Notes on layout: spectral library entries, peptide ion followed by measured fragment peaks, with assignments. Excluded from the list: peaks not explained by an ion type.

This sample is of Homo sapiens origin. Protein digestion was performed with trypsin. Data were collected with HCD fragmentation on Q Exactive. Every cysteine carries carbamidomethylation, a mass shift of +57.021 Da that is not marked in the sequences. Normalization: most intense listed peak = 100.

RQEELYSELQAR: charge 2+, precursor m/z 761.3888
752.875 : 100% "p-NH3 2+"
175.119 : 26% "y1"
1035.476 : 24% "b8"
487.300 : 18% "y4"
157.109 : 13% "y1-H2O"
1365.667 : 12% "y11"
752.382 : 10% "p-H2O 2+"
1108.567 : 10% "y9"
1148.562 : 9% "b9"
414.210 : 8% "b3"
979.523 : 8% "y8"
543.250 : 8% "b4"
866.435 : 7% "y7"
1237.608 : 7% "y10"
136.076 : 7% "imm. Y"
101.072 : 6% "imm. Q"
158.093 : 6% "y1-NH3"
1348.655 : 6% "y11-NH3"
1007.477 : 6% "a8"
703.372 : 5% "y6"
1276.617 : 5% "b10"
229.129 : 5% "y2-NH3"
819.397 : 5% "b6"
906.432 : 5% "b7"
1018.448 : 4% "b8-NH3"
371.194 : 4% "int ELQ"
656.338 : 4% "b5"
242.150 : 4% "int LQ"
357.189 : 4% "y3-NH3"
112.088 : 3% "imm. R-NH3"
386.217 : 2% "a3"
102.056 : 2% "imm. E"
526.225 : 2% "b4-NH3"
674.327 : 2% "b11 2+"
889.420 : 2% "b7-H2O M+1"
200.103 : 2% "int QA"
888.421 : 2% "b7-H2O"
Probability: 0.99

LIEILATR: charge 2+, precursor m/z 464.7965
702.416 : 100% "y6"
199.181 : 83% "a2"
573.374 : 29% "y5"
460.289 : 27% "y4"
227.176 : 22% "b2"
175.120 : 15% "y1"
347.205 : 14% "y3"
243.134 : 13% "int IE"
356.219 : 11% "b3"
815.502 : 9% "y7"
684.406 : 9% "y6-H2O"
215.140 : 8% "int IE-CO"
259.141 : 7% "y2-NH3"
338.208 : 4% "b3-H2O"
330.178 : 4% "y3-NH3"
276.167 : 2% "y2"
443.263 : 2% "y4-NH3"
158.093 : 2% "y1-NH3"
173.093 : 1% "int AT"
427.255 : 1% "int EILA"
225.124 : 1% "int IE-H2O"
102.055 : 1% "imm. E"
Probability: 0.99

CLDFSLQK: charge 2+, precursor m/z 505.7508
246.128 : 100% "a2"
737.385 : 38% "y6"
133.044 : 36% "a1"
120.081 : 31% "imm. F"
274.120 : 31% "b2"
129.103 : 22% "y1-H2O"
147.113 : 21% "y1"
258.146 : 20% "y2-NH3"
130.087 : 15% "y1-NH3"
389.149 : 12% "b3"
257.161 : 12% "y2-H2O"
622.357 : 12% "y5"
475.290 : 10% "y4"
332.125 : 10% "int DFS-H2O"
235.109 : 10% "int FS"
242.150 : 9% "int LQ"
350.136 : 8% "int DFS"
275.173 : 8% "y2"
720.365 : 6% "y6-NH3"
850.470 : 6% "y7"
263.102 : 6% "int DF"
101.072 : 6% "imm. Q"
388.258 : 6% "y3"
256.108 : 4% "b2-H2O"
463.219 : 3% "int LDFS"
Probability: 0.99

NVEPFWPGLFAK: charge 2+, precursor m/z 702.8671
186.124 : 100% "a2"
632.375 : 79% "y6"
214.118 : 41% "b2"
159.091 : 23% "imm. W"
1062.579 : 22% "y9"
818.448 : 22% "y7"
343.161 : 20% "b3"
120.081 : 18% "imm. F"
197.091 : 16% "b2-NH3"
245.128 : 16% "int PF"
217.133 : 15% "int PF-CO"
268.164 : 13% "int PGL"
365.218 : 12% "y3"
129.102 : 11% "y1-H2O"
127.087 : 10% "int PG-CO"
415.234 : 10% "int PGLF"
431.206 : 10% "int PFW"
102.056 : 8% "imm. E"
229.117 : 5% "int VE"
201.123 : 5% "y2-NH3"
147.112 : 4% "y1"
486.272 : 4% "int PGLFA"
965.521 : 4% "y8"
478.301 : 3% "y4"
306.158 : 3% "int FW-CO"
347.206 : 3% "y3-H2O"
341.160 : 3% "int WPG"
334.153 : 3% "int FW"
155.082 : 3% "int PG"
Probability: 0.99

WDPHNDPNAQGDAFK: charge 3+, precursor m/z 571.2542
159.092 : 100% "imm. W"
537.269 : 95% "y5"
464.189 : 87% "int DPHN"
110.072 : 77% "imm. H"
235.120 : 76% "int PH"
129.103 : 76% "y1-H2O"
147.113 : 65% "y1"
120.081 : 61% "imm. F"
748.269 : 54% "b6-NH3"
736.365 : 53% "y7"
665.326 : 51% "y6"
648.301 : 48% "y6-NH3"
374.639 : 44% "b6-NH3 2+"
365.220 : 41% "y3"
294.182 : 37% "y2"
130.087 : 35% "y1-NH3"
947.460 : 35% "y9"
101.072 : 29% "imm. Q"
675.287 : 26% "int PHNDPN"
367.136 : 24% "int HND"
212.103 : 23% "int PN"
302.114 : 21% "b2"
244.093 : 21% "int GDA"
930.437 : 19% "y9-NH3"
480.187 : 18% "b8-NH3 2+"
657.299 : 15% "y12 2+"
765.299 : 15% "b6"
252.111 : 15% "int HN"
850.401 : 14% "y8"
283.141 : 14% "int PNA"
207.125 : 13% "int PH-CO"
705.826 : 13% "y13 2+"
Probability: 0.99

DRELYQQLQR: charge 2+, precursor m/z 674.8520
617.341 : 100% "y9 2+"
175.120 : 36% "y1"
666.342 : 23% "p-NH3 2+"
835.445 : 18% "y6"
255.110 : 17% "b2-NH3"
384.152 : 16% "b3-NH3"
1077.572 : 15% "y8"
948.529 : 13% "y7"
608.829 : 11% "y9-NH3 2+"
933.447 : 11% "b7"
672.380 : 11% "y5"
1174.592 : 10% "b9"
805.388 : 10% "b6"
286.151 : 9% "y2-NH3"
136.076 : 9% "imm. Y"
677.326 : 8% "b5"
665.851 : 8% "p-H2O 2+"
1046.536 : 8% "b8"
292.130 : 8% "int YQ"
544.321 : 7% "y4"
272.136 : 6% "b2"
101.072 : 6% "imm. Q"
1018.533 : 6% "a8"
514.265 : 5% "b4"
1059.564 : 5% "y8-H2O"
112.088 : 5% "imm. R-NH3"
158.093 : 5% "y1-NH3"
818.418 : 5% "y6-NH3"
303.178 : 5% "y2"
401.179 : 5% "b3"
399.238 : 4% "y3-NH3"
497.238 : 4% "b4-NH3"
905.456 : 4% "a7"
655.361 : 4% "y5-NH3"
416.263 : 3% "y3"
373.181 : 3% "a3"
467.229 : 3% "b7 2+"
403.197 : 3% "b6 2+"
Probability: 0.99